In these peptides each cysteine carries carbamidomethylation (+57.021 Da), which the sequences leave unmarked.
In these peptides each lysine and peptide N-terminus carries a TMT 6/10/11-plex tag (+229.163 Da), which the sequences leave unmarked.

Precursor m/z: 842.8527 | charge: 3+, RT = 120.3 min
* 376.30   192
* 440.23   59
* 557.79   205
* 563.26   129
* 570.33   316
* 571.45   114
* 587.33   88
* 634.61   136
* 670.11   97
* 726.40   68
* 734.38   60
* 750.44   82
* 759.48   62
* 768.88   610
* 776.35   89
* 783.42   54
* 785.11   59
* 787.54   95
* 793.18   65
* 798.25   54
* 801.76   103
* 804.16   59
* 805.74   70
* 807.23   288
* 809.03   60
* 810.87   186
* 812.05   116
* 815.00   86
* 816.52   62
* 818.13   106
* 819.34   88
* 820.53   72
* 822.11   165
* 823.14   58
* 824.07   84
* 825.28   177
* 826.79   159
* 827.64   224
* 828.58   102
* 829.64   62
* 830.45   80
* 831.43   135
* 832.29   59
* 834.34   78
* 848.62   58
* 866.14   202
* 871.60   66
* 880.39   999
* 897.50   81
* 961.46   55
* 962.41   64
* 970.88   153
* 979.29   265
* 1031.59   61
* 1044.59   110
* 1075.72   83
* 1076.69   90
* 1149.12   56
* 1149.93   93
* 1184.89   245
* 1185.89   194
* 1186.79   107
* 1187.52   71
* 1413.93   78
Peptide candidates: {"PIFFNLNIAAAKPTPPK": "99%"}
Modified residues: only the fixed ones; Theoretical neutral mass: 2525.5342 Da; Mass error: +0.8 ppm; Bond coverage: 11 of 16; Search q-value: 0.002; Protein match: Protein SON (SON, P18583); Protein positions: 2150-2166; Species: Homo sapiens; Observed mass: 2525.536 Da; Residues whose order the peaks leave open: P1-I2, A10-K12, P13-T14
Fragment annotation: y1 +K at 376.30; y3 +PP at 570.33; y5 +PT at 768.88; y8²⁺ +AAK at 634.61; y9²⁺ +A at 670.11; y10²⁺ +I at 726.40; y11²⁺ +N at 783.42; y13²⁺ +NL at 897.50; y14²⁺ +F at 970.88; y15²⁺ +F at 1044.59; b2 +PI at 440.23; b3 +F at 587.33; b5 +FN at 848.62; b7 +LN at 1075.72; b12²⁺ at 880.39; b14²⁺ +PT at 979.29; y5-H2O at 750.44; b5-H2O at 830.45; y3 13C at 571.45

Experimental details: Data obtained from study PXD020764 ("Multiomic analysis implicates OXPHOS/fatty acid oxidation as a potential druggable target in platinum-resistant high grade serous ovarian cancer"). The biological material was derived from Homo sapiens. Sample conditions: material: cells; health: high grade serous ovarian cancer; extract: acetyl-lysine peptide enrichment (acetylome); multiplexed conditions: cell line pairs (platinum-sensitive and resistant), carboplatin 8 h, 24 h or vehicle, plus bridge channel. Peptides were generated by digestion with trypsin. Instrument: Orbitrap Fusion; fragmentation: CID. Fragments were measured at unit resolution, so match them within 0.5 m/z.